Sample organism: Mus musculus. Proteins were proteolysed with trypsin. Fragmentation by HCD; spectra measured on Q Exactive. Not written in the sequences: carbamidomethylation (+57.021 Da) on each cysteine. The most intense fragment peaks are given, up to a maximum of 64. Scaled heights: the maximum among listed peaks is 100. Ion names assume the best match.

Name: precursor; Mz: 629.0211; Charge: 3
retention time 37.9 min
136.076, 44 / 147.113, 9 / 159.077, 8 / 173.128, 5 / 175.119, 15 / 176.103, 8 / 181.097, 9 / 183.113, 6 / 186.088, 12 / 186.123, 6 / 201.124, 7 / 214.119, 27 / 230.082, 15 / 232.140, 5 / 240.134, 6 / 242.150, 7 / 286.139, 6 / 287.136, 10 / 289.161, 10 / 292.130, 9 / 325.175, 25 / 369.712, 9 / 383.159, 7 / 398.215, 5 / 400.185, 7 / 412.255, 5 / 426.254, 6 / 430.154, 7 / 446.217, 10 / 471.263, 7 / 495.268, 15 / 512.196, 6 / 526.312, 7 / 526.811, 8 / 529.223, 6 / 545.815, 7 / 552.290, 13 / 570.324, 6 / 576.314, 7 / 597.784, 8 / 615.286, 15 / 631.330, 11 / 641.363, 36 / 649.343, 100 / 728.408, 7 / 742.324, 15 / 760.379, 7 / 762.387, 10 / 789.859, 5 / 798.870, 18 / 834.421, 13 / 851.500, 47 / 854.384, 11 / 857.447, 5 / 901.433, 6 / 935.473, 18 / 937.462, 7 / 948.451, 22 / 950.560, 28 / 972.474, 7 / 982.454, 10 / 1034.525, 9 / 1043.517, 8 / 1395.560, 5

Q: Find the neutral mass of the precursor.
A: 1884.041 Da, found by subtracting 1.00728 from the m/z and multiplying the difference by 3.

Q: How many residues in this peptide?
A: The peptide has 20 residues.

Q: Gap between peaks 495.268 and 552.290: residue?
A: A residue mass of 57.021, that of glycine (G), matches the observed gap of 57.022.

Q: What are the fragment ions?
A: y1+ = 147.113; int. TG = 159.077; int. VT-CO = 173.128; b2-NH3+ = 183.113; int. GQ = 186.088; y2-H2O+ = 186.123; int. VT = 201.124; b3-NH3+ = 240.134; int. AGL = 242.150; int. TGQ = 287.136; y7++ = 325.175; b8++ = 369.712; y4+ = 398.215; b9++ = 426.254; int. PGPGH = 446.217; y5+ = 495.268; b11++ = 526.312; b11++ 13C = 526.811; b12-H2O++ = 545.815; y6+ = 552.290; b6+ = 570.324; b7+ = 641.363; y7+ = 649.343; y8-NH3+ = 760.379; y9+ = 834.421; b9+ = 851.500; y10+ = 935.473; b10+ = 950.560

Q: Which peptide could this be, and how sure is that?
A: KAGLAEAPLVTGQPGPGHGK (prob. 99%)